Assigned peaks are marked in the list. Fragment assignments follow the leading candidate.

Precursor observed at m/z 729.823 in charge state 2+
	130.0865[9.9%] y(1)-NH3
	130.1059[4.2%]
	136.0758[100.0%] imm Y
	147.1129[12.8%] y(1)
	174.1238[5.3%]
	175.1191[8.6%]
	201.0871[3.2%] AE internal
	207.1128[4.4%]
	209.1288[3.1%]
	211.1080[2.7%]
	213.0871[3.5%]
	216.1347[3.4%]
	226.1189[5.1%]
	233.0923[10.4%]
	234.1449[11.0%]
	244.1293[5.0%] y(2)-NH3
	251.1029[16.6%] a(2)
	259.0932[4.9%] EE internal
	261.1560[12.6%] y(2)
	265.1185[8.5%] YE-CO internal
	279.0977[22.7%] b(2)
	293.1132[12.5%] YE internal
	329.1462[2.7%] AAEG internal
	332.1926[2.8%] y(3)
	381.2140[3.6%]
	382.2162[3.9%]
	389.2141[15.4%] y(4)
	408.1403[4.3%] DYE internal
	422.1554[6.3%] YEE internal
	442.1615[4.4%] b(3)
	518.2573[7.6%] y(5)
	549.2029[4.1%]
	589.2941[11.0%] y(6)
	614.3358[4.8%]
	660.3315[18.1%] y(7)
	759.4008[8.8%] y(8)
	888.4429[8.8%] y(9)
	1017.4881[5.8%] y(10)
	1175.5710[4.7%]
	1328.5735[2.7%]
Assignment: YDYEEVAAEGANK
Assignment confidence: very high
Not ruled out: none close
Formula: C63H91N15O25 | Intensity explained: 78% | Cleavages seen: 11 of 12 | Organism: Equus caballus | Order not fixed by the main ion series: Y1-D2

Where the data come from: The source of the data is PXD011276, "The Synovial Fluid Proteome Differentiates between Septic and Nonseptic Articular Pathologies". The sample derives from Equus caballus. The digesting enzyme was trypsin. Acquired on Q Exactive.